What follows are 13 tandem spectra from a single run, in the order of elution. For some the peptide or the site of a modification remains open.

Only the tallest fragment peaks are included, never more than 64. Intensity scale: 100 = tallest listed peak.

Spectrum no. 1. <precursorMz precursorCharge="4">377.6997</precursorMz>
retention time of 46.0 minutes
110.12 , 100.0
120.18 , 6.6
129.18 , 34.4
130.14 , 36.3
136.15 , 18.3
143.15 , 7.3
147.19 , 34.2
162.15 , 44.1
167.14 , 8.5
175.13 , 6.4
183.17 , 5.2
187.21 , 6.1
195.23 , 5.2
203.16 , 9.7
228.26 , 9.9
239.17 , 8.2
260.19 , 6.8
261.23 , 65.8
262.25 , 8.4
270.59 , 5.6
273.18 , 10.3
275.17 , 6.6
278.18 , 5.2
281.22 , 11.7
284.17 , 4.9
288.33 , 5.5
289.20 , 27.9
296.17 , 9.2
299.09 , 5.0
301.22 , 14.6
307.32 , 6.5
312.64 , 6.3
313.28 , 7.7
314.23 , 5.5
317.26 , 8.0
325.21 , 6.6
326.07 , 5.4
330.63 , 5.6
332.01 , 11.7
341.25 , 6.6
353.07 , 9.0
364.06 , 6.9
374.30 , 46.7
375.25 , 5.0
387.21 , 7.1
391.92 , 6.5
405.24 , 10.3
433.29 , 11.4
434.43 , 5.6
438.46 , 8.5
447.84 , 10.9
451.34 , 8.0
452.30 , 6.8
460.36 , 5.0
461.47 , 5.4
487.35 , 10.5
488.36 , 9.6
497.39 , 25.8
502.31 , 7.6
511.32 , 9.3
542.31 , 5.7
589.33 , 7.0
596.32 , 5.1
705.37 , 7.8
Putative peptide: (+26)-VYYHHTGHIGGIK
Confidence in the match: 80%
Peak annotations:
110.12 → immonium H
129.18 → y1-H2O
136.15 → immonium Y
147.19 → y1
260.19 → y2
261.23 → a2
289.20 → b2
317.26 → y3
353.07 → y10+++
374.30 → y4
375.25 → y4 13C
405.24 → b6-H2O++
460.36 → y9++
487.35 → y5
511.32 → b8++
589.33 → b4
596.32 → b10++

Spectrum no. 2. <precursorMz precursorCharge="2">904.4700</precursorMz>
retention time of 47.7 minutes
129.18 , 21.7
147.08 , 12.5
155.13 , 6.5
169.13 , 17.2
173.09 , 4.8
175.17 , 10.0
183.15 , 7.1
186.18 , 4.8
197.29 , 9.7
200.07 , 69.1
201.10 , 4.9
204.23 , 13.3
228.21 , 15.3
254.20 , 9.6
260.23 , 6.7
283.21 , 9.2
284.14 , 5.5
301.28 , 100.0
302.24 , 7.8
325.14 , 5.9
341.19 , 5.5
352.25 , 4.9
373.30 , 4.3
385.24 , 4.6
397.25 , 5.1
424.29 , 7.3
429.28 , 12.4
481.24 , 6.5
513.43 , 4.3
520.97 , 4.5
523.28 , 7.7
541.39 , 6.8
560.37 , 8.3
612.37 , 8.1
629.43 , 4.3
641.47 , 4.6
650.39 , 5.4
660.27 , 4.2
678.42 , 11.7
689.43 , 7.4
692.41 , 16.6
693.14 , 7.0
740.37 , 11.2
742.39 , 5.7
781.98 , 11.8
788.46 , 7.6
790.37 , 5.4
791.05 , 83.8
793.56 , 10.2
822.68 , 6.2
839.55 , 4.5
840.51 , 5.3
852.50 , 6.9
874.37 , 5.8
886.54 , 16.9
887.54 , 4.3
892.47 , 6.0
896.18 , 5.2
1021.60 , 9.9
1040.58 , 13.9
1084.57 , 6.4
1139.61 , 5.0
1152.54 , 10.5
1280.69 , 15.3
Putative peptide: NIPVGSTVHN(deam)VEMKPGK
Confidence in the match: 98%
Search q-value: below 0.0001
Peak annotations:
129.18 → y1-H2O
147.08 → y1
186.18 → y2-H2O
200.07 → a2
204.23 → y2
228.21 → b2
283.21 → y3-H2O
301.28 → y3
325.14 → b3
424.29 → b4
429.28 → y4
481.24 → b5
520.97 → y9++
560.37 → y5
641.47 → a7
689.43 → y6
693.14 → y13++
742.39 → y14++
781.98 → y15-H2O++
788.46 → y7
791.05 → y15++
886.54 → y8-NH3
1040.58 → y9
1139.61 → y10

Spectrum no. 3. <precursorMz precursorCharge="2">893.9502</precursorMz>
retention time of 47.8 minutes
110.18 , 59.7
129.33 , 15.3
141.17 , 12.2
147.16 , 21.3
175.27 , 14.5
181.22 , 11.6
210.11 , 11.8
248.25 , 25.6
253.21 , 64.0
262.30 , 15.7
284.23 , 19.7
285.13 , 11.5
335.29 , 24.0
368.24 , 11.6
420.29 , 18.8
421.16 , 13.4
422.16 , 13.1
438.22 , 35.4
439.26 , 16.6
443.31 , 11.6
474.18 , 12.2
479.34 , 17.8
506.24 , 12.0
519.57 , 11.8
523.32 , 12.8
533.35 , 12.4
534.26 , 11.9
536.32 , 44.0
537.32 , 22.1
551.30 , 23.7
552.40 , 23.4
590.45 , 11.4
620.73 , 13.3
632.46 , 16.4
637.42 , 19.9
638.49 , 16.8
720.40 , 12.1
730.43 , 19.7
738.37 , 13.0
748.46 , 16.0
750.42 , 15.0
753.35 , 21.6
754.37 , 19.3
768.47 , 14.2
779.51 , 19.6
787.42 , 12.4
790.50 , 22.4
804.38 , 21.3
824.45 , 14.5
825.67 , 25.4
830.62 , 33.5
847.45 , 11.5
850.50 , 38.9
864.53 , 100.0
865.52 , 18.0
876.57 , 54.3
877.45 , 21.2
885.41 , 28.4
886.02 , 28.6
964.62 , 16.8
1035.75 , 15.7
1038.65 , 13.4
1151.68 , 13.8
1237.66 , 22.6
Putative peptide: HDK(cam)LSDAVNLTGGSSTK
Confidence in the match: 75%
Peak annotations:
147.16 → y1
248.25 → y2
253.21 → b2
335.29 → y3
420.29 → b3-H2O
438.22 → b3
479.34 → y5
523.32 → a4
533.35 → b4-H2O
536.32 → y6
551.30 → b4
637.42 → y7
750.42 → y8
753.35 → b6
824.45 → b7
825.67 → y16++
847.45 → y9-NH3
864.53 → y9
865.52 → y9 13C

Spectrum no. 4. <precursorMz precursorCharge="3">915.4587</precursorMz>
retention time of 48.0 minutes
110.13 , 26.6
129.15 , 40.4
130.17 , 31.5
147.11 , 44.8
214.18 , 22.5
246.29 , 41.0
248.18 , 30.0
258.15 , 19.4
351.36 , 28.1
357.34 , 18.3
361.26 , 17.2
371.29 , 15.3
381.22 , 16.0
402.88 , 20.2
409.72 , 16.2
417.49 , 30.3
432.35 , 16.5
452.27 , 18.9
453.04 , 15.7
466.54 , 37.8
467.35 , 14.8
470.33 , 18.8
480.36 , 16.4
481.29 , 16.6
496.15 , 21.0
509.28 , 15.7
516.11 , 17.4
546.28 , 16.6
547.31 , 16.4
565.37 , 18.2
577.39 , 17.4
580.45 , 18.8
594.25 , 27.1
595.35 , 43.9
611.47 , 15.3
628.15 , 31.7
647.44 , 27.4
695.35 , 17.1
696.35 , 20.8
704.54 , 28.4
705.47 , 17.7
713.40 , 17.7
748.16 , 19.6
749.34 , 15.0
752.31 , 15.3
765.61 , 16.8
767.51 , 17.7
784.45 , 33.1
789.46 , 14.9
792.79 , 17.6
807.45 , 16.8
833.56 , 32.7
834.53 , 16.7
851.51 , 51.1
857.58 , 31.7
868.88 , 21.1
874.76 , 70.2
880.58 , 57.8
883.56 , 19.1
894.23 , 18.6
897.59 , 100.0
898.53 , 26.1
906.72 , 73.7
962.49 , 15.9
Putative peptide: HKDKPIIVVDGSGM(ox)QC(cam)QESANALTK at M+2
Confidence in the match: 95%
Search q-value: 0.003
Peak annotations:
110.13 → immonium H
129.15 → y1-H2O
147.11 → y1
248.18 → y2
361.26 → y3
381.22 → b3
432.35 → y4
466.54 → b8++
481.29 → y9++ or a4
509.28 → b4
516.11 → b9++
546.28 → y5
704.54 → y7
833.56 → y8
834.53 → y8 13C
906.72 → y17++

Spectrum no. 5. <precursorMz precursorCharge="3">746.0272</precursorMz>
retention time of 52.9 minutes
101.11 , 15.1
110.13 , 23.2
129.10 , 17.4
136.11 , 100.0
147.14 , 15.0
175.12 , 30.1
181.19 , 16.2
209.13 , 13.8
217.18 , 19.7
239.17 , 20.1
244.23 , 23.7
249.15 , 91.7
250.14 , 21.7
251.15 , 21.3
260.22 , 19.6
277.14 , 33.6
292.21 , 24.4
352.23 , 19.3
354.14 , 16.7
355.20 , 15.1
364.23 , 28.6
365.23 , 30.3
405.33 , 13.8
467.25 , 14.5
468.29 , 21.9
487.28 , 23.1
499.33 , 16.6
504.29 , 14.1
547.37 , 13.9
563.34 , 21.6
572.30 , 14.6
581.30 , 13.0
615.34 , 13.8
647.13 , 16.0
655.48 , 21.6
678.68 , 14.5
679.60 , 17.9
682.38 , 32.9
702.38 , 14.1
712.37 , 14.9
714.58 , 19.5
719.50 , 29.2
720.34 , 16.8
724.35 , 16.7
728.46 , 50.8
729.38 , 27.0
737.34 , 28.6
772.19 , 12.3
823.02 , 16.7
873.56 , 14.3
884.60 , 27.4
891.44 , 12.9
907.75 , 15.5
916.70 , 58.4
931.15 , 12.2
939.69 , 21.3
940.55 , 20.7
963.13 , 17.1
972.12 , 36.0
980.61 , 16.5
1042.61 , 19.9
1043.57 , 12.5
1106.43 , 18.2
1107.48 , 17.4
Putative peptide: IYQSTTN(deam)AHINTGDGVGM(ox)AIR
Confidence in the match: 35%
Other candidates: IYQSTTN(deam)AHINTGDGVGM(ox)ALR - 35%; IYQSTTNAHIN(deam)TGDGVGM(ox)AIR - 25%
Peak annotations for the first candidate:
110.13 → immonium H
136.11 → immonium Y
175.12 → y1
249.15 → a2
277.14 → b2
405.33 → b3
563.34 → y5
714.58 → y14++
719.50 → y7
720.34 → y7 13C
772.19 → y15++
891.44 → y9
916.70 → y18++
939.69 → b18++
980.61 → y19++
1106.43 → y11

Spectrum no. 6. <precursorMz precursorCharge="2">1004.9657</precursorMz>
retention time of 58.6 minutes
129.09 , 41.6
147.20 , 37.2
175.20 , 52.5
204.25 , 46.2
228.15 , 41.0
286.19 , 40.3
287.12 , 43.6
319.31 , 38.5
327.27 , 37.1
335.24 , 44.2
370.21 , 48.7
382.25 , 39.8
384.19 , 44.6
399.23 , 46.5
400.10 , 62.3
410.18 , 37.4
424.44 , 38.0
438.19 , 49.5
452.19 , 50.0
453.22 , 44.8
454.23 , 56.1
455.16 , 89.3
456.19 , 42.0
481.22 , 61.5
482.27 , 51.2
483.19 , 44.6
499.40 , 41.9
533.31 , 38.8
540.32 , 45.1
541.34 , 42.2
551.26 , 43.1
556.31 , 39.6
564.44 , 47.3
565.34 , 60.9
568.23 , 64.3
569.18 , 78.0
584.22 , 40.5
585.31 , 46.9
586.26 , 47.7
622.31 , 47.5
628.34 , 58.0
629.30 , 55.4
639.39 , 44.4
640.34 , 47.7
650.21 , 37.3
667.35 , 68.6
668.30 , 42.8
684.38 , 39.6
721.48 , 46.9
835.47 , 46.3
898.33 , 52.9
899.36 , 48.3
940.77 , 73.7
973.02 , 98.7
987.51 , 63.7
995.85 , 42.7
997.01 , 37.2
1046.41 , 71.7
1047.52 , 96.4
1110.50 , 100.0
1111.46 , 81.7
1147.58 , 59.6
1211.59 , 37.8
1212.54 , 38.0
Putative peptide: GENGNLVITPDGNVM(ox)YN(deam)GK
Confidence in the match: 85%
Other candidates: GEN(deam)GNLVITPDGNVM(ox)YNGK - 10%
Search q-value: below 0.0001
Peak annotations for the first candidate:
129.09 → y1-H2O
147.20 → y1
204.25 → y2
455.16 → b5-NH3
556.31 → y10++
568.23 → b6-NH3
585.31 → b6
684.38 → b7
995.85 → prec-H2O++
1110.50 → b11
1111.46 → y10
1212.54 → y11

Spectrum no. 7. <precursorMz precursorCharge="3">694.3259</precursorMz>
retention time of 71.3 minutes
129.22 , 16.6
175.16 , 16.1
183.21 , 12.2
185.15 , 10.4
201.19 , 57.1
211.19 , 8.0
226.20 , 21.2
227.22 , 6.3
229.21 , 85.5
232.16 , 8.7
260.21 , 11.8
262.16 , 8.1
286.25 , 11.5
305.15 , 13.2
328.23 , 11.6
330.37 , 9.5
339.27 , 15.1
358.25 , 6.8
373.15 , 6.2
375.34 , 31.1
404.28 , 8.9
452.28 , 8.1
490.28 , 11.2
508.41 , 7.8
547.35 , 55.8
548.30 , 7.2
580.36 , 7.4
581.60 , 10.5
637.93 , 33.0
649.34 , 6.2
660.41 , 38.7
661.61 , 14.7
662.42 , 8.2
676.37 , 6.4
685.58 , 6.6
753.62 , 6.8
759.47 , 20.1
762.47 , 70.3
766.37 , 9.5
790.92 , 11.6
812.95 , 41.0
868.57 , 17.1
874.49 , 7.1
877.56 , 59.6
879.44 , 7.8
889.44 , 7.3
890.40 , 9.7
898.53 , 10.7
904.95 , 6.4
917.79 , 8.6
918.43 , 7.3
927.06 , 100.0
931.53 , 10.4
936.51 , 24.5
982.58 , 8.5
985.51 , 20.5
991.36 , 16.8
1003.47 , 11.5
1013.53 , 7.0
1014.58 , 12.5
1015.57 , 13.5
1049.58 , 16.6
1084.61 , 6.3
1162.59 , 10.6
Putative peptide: VEVETPEENTGDVIGDLSR plus a sodium ion in place of a proton (+21.982 Da), site not determined
Confidence in the match: 90%
Peak annotations:
175.16 → y1
201.19 → a2
211.19 → b2-H2O
229.21 → b2
262.16 → y2
328.23 → b3
358.25 → y3-NH3
375.34 → y3
490.28 → y4
547.35 → y5
548.30 → y5 13C
660.41 → y6
661.61 → y6 13C
753.62 → y14-H2O++
759.47 → y7
762.47 → y14++
812.95 → y15++
868.57 → y16-H2O++
874.49 → y8
877.56 → y16++
927.06 → y17++
931.53 → y9
982.58 → y18-H2O++
991.36 → y18++
1014.58 → y10-H2O
1015.57 → y10-NH3
1049.58 → b9

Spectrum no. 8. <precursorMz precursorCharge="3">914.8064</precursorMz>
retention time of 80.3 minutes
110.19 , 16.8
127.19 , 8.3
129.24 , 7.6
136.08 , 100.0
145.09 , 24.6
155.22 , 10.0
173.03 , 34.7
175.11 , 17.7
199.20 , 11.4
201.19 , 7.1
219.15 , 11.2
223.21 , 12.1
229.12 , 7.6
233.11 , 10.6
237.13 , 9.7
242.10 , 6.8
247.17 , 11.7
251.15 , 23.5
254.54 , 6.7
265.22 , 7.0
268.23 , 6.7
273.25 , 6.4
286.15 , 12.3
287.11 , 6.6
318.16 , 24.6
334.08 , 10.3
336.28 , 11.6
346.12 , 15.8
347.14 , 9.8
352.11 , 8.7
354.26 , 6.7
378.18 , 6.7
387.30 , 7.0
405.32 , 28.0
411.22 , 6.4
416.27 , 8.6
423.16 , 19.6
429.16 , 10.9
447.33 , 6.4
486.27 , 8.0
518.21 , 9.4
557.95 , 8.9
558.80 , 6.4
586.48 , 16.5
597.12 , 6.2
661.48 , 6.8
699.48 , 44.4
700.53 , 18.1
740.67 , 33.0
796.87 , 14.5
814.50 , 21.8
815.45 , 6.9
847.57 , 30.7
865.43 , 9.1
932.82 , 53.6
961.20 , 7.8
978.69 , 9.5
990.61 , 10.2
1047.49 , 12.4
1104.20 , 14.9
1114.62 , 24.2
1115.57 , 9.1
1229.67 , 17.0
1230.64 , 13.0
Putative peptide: ATYSINNDGITLHLN(deam)GKDDLGLIQR
Confidence in the match: 95%
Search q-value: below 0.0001
Peak annotations:
110.19 → immonium H
136.08 → immonium Y
145.09 → a2
173.03 → b2
175.11 → y1
265.22 → y4++
286.15 → y2-NH3
318.16 → b3-H2O
336.28 → b3
416.27 → y3
423.16 → b4
518.21 → b5-H2O
557.95 → y10++
586.48 → y5
699.48 → y6
700.53 → y6 13C
740.67 → y13++
796.87 → y14++
814.50 → y7
815.45 → y7 13C
847.57 → y15++
932.82 → y17++
1047.49 → y19++
1104.20 → y20++
1114.62 → y10
1115.57 → y10 13C
1229.67 → y11
1230.64 → y11 13C

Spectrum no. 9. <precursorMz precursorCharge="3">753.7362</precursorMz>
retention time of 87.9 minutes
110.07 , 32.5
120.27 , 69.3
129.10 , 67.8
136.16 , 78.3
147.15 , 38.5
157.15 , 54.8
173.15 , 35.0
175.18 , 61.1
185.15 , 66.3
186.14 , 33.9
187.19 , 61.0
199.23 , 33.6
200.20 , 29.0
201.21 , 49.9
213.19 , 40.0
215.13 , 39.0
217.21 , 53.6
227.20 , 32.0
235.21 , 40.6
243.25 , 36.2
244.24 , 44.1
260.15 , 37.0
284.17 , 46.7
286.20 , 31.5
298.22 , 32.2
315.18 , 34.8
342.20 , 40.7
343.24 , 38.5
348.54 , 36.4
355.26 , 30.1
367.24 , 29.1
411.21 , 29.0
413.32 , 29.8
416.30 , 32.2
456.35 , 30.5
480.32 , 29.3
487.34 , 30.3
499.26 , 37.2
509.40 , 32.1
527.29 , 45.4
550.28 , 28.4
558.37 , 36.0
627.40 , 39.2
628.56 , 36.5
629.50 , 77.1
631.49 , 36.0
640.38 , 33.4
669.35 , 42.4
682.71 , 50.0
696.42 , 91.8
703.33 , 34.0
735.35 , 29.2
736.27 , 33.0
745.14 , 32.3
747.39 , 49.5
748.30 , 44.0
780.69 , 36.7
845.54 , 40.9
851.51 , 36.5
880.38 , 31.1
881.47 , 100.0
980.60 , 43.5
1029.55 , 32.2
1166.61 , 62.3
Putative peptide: TN(deam)VPHIFAIGDIVGQPMLAHK
Confidence in the match: 90%
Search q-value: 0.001
Peak annotations:
110.07 → immonium H
129.10 → y1-H2O
147.15 → y1
284.17 → y2
355.26 → y3
413.32 → b4
550.28 → b5
640.38 → b12++
696.42 → y6
881.47 → y8 or b8
980.60 → y9
1166.61 → b11

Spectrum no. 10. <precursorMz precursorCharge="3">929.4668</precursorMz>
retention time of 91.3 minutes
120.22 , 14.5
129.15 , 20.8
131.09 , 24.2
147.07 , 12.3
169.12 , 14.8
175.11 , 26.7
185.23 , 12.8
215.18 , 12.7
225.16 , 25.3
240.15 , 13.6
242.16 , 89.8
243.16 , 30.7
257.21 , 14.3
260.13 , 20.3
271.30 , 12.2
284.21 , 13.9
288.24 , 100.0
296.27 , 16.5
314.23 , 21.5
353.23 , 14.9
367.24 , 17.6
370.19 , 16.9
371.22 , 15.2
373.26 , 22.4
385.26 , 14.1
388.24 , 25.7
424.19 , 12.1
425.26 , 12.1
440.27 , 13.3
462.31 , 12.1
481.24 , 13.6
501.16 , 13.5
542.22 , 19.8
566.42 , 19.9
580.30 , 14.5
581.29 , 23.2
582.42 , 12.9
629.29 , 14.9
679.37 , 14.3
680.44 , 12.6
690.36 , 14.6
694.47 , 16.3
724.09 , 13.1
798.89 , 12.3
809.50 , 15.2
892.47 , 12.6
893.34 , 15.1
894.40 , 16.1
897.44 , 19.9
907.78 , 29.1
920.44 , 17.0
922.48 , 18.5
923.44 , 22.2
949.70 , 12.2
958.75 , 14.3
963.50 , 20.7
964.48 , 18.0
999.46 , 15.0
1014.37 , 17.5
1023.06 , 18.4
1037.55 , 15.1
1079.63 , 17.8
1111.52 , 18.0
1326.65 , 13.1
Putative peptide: LQMQQLQQ(deam)NNIVYFDLDKYDIR
Confidence in the match: 45%
Other candidates: LQMQQLQ(deam)QNNIVYFDLDKYDIR - 30%; LQMQQLQQNN(deam)IVYFDLDKYDIR - 10%; LQMQQLQQN(deam)NIVYFDLDKYDIR - 10%
Peak annotations for the first candidate:
120.22 → immonium F
175.11 → y1
225.16 → b2-NH3
242.16 → b2
288.24 → y2
373.26 → b3
385.26 → y3-H2O
501.16 → b4
566.42 → y4
629.29 → b5
694.47 → y5
724.09 → y11++
809.50 → y6
894.40 → y14++
922.48 → y7
999.46 → b8
1023.06 → y16++
1037.55 → y8
1079.63 → y17++

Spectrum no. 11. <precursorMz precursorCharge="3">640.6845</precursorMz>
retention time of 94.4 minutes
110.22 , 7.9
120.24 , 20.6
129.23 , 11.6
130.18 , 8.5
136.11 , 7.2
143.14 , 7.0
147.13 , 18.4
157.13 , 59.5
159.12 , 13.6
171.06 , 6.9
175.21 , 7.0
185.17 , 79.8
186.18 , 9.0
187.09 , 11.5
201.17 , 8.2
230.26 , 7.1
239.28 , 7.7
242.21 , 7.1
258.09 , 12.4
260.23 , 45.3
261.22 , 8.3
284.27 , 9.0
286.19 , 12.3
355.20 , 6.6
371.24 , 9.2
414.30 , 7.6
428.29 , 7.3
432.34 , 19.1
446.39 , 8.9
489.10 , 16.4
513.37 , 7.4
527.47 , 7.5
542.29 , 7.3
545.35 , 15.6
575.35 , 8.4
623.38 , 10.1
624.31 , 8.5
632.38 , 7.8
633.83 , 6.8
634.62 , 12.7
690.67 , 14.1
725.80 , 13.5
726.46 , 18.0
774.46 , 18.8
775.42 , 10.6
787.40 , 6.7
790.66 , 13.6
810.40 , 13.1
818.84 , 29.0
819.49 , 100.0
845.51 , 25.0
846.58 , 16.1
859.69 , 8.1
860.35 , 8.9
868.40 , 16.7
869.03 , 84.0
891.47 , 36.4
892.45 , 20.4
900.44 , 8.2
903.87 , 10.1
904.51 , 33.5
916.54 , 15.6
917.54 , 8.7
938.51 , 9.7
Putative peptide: unassigned

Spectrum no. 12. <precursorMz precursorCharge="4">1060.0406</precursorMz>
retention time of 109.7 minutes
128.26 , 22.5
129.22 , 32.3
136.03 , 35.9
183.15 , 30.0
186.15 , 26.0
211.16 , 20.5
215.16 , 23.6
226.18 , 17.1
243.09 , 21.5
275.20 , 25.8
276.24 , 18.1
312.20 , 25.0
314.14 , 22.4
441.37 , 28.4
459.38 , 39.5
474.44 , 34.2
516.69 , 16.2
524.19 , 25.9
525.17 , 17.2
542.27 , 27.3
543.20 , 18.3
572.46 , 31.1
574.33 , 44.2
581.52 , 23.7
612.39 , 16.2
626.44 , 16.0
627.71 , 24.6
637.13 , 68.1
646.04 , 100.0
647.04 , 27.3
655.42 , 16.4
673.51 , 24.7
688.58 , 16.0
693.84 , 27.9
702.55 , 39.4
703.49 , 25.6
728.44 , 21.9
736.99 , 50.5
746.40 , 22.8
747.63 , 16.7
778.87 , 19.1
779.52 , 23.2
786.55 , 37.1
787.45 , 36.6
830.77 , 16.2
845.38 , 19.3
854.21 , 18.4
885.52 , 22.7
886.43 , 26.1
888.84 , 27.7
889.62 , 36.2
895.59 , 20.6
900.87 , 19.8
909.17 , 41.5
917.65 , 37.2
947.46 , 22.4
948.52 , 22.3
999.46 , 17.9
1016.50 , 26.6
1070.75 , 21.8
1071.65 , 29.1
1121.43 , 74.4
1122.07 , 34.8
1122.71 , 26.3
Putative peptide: unknown

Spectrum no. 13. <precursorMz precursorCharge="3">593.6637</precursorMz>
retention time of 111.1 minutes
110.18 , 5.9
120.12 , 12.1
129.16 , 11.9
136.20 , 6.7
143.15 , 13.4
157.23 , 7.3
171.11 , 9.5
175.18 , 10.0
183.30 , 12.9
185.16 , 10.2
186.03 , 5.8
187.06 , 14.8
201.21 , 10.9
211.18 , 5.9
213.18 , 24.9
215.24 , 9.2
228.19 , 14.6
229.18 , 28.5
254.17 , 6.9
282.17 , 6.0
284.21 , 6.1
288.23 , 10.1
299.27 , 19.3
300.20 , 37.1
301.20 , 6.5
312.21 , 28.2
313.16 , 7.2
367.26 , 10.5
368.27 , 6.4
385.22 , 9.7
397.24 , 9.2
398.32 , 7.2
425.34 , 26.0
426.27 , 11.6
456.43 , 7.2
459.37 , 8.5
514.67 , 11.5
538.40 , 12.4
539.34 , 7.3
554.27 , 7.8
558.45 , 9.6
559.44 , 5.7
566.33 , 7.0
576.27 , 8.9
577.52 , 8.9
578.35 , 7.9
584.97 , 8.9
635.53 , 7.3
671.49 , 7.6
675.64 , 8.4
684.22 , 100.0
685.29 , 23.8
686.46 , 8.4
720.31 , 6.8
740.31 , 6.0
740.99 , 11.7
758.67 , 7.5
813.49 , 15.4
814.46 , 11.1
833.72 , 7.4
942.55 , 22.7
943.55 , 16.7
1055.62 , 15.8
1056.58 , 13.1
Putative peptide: LN(deam)ALPDVLEQFIHLR
Confidence in the match: 45%
Other candidates: LNALPDVLEQ(deam)FIHLR - 40%
Peak annotations for the first candidate:
110.18 → immonium H
120.12 → immonium F
157.23 → y1-H2O
175.18 → y1
201.21 → a2
211.18 → b2-H2O
213.18 → y3++
229.18 → b2
282.17 → b3-H2O
288.23 → y2
300.20 → b3
425.34 → y3
538.40 → y4
635.53 → y10++
684.22 → y11++
740.31 → y12++
813.49 → y6
833.72 → y14++
942.55 → y7
943.55 → y7 13C
1055.62 → y8
1056.58 → y8 13C

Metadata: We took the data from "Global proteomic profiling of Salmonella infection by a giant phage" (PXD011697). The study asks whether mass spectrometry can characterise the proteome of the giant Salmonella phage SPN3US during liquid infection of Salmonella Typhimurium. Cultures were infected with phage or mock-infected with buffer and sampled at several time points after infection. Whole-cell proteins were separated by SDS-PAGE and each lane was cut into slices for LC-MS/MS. Sample conditions: organism: Salmonella enterica serovar Typhimurium; material: cells; medium: M9CA medium with glucose. Digestion: trypsin. The experiment used Orbitrap Fusion Lumos as its mass spectrometer. Fragment m/z values are accurate only to about 0.5.